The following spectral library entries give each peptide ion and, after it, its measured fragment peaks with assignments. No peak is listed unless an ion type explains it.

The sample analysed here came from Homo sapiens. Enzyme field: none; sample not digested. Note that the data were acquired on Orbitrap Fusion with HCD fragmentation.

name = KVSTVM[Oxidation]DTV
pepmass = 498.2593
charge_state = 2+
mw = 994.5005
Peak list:
84.080; 100 [Imm-K-NH3] | 101.107; 8 [a1+] | 118.086; 68 [y1+] | 171.076; 15 [internal ST-H2O] | 189.086; 24 [internal ST] | 199.071; 11 [internal DT-H2O] |
200.175; 10 [a2+] | 201.123; 16 [y2-H2O+] | 217.082; 14 [internal DT] | 219.133; 27 [y2+] | 228.170; 21 [b2+] | 247.111; 7 [internal VM[Oxidation]] |
263.069; 22 [internal M[Oxidation]D] | 315.202; 13 [b3+] | 316.150; 13 [y3-H2O+] | 331.680; 7 [b6++] | 334.161; 10 [y3+] | 364.116; 9 [internal M[Oxidation]DT] |
416.251; 11 [b4+] | 430.710; 10 [b8-H2O++] | 435.190; 10 [internal STVM[Oxidation]] | 439.718; 100 [b8++] | 463.184; 13 [y4-H2O+] | 481.197; 19 [y4+] |
487.323; 18 [a5+] | 489.251; 80 [precursor-H2O++] | 515.318; 77 [b5+] | 598.356; 17 [b6-CH4SO+] | 662.352; 38 [b6+] | 713.381; 7 [b7-CH4SO+] |
750.332; 6 [y7-H2O+] | 777.379; 50 [b7+] | 860.421; 13 [b8-H2O+] | 878.427; 77 [b8+]
//
Conf.: 99%

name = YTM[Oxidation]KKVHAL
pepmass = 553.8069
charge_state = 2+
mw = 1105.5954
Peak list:
84.081; 19 [Imm-K-NH3] | 86.097; 6 [Imm-L/I] | 110.072; 29 [Imm-H] | 132.103; 14 [y1+] | 136.076; 100 [Imm-Y] | 181.110; 6 [internal HA-CO] |
203.140; 11 [y2+] | 209.105; 19 [internal HA] | 237.125; 45 [a2+] | 237.136; 14 [internal VH] | 247.109; 8 [b2-H2O+] | 265.120; 16 [b2+] |
340.201; 35 [y3+] | 365.232; 10 [internal KVH] | 389.751; 10 [y7-CH4SO++] | 421.753; 15 [y7++] | 436.268; 9 [internal KVHA] | 439.268; 8 [y4+] |
440.275; 11 [y8-CH4SO++] | 452.743; 19 [b7++] | 472.277; 26 [y8++] | 479.255; 8 [b8-H2O++] | 488.262; 26 [b8++] | 493.325; 9 [internal KKVH] |
521.810; 97 [precursor-CH4SO++] | 544.804; 35 [precursor-H2O++] | 567.366; 14 [y5+] | 604.350; 7 [b5-CH4SO+] | 695.462; 17 [y6+] | 703.417; 8 [b6-CH4SO+] |
778.498; 13 [y7-CH4SO+] | 842.498; 17 [y7+]
//
Conf.: 99%

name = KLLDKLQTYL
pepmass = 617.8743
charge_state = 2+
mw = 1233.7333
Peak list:
86.096; 58 [Imm-L/I] | 101.070; 11 [Imm-Q] | 101.107; 14 [a1+] | 132.101; 11 [y1+] | 136.075; 100 [Imm-Y] | 214.191; 12 [a2+] |
224.175; 22 [b2-H2O+] | 225.159; 15 [b2-NH3+] | 237.123; 57 [internal TY-CO] | 242.149; 14 [internal LQ] | 242.186; 26 [b2+] | 244.129; 19 [internal DK] |
265.118; 25 [internal TY] | 295.165; 39 [y2+] | 337.259; 12 [b3-H2O+] | 355.270; 23 [b3+] | 357.213; 16 [internal LDK] | 452.287; 21 [b4-H2O+] |
453.275; 11 [b4-NH3+] | 461.790; 15 [b8-H2O++] | 470.297; 46 [b4+] | 470.793; 10 [b8++] | 506.260; 9 [y4-H2O+] | 543.321; 17 [b9-H2O++] |
552.327; 34 [b9++] | 598.394; 11 [b5+] | 608.869; 18 [precursor-H2O++] | 609.363; 20 [precursor-NH3++] | 693.465; 13 [b6-H2O+] | 711.475; 16 [b6+] |
765.448; 13 [y6+] | 839.534; 31 [b7+] | 862.469; 19 [y7-H2O+] | 880.477; 23 [y7+] | 922.571; 11 [b8-H2O+] | 940.582; 27 [b8+] |
975.553; 17 [y8-H2O+] | 993.561; 64 [y8+] | 1106.645; 36 [y9+]
//
Conf.: 99%

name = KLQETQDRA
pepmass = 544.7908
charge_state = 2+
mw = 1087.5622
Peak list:
84.045; 5 [Imm-E-H2O] | 84.081; 100 [Imm-K-NH3] | 86.097; 7 [Imm-L/I] | 101.107; 4 [a1+] | 242.187; 6 [b2+] | 246.157; 14 [y2+] |
415.197; 7 [y7-H2O++] | 489.245; 7 [y4+] | 535.785; 6 [precursor-H2O++] | 536.282; 13 [precursor-NH3++] | 590.293; 17 [y5+] | 719.339; 27 [y6+] |
829.380; 7 [y7-H2O+] | 830.369; 13 [y7-NH3+] | 843.426; 6 [b7+] | 847.397; 65 [y7+] | 960.482; 44 [y8+]
//
Conf.: 99%

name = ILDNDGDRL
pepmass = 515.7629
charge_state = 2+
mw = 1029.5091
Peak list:
86.096; 100 [Imm-L/I] | 112.087; 1 [Imm-R-NH3] | 132.102; 7 [y1+] | 199.181; 33 [a2+] | 201.124; 3 [internal LD-CO] | 227.176; 16 [b2+] |
229.119; 2 [internal LD] | 230.078; 2 [internal DN] | 271.177; 3 [y2-NH3+] | 288.204; 7 [y2+] | 342.203; 3 [b3+] | 450.217; 2 [b8++] |
459.220; 3 [y8++] | 460.252; 19 [y4+] | 506.760; 2 [precursor-H2O++] | 507.250; 4 [precursor-NH3++] | 571.273; 1 [b5+] | 575.280; 6 [y5+] |
672.296; 2 [y6-NH3+] | 689.322; 18 [y6+] | 786.338; 2 [y7-H2O+] | 787.322; 5 [y7-NH3+] | 804.349; 73 [y7+] | 917.433; 23 [y8+]
//
Conf.: 99%

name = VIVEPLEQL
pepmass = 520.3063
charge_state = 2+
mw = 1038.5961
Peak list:
84.044; 16 [Imm-E-H2O] | 86.096; 100 [Imm-L/I] | 101.071; 10 [Imm-Q] | 102.055; 10 [Imm-E] | 132.102; 25 [y1+] | 185.165; 31 [a2+] |
213.160; 27 [b2+] | 242.150; 12 [y2-H2O+] | 243.134; 16 [y2-NH3+] | 260.161; 11 [y2+] | 312.229; 7 [b3+] | 340.187; 12 [internal EPL] |
441.271; 15 [b4+] | 468.246; 7 [internal PLEQ] | 599.341; 17 [y5+] | 651.409; 10 [b6+] | 780.450; 17 [b7+] | 827.453; 6 [y7+] |
908.511; 18 [b8+]
//
Conf.: 99%